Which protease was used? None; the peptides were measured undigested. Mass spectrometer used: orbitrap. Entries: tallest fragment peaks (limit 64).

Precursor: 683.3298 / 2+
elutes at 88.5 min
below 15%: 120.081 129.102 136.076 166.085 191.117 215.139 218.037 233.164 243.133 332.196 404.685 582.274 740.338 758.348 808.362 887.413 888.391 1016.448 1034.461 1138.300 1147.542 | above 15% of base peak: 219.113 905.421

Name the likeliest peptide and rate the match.
1) AFIEPPERMEF: 99%

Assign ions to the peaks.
{"y1": 166.085, "y4": 582.274, "y6": 808.362, "y6++": 404.685, "y7": 905.421, "y8": 1034.461, "y9": 1147.542, "b2": 219.113, "b3": 332.196, "y7-H2O": 887.413, "y7-NH3": 888.391, "y8-H2O": 1016.448, "a2": 191.117, "int(IE-CO)": 215.139, "int(IE)": 243.133, "int(PPERME)": 740.338, "immonium F": 120.081}

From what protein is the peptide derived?
ER membrane protein complex subunit 4 (EMC4, Q5J8M3), residues 166 to 176.

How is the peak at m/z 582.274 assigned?
At m/z 582.274 the ion is y4, which denotes the last 4 residues (RMEF), charge 1+.

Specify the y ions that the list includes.
y1, y4, y6, y7, y8 and y9.

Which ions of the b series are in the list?
b2 and b3.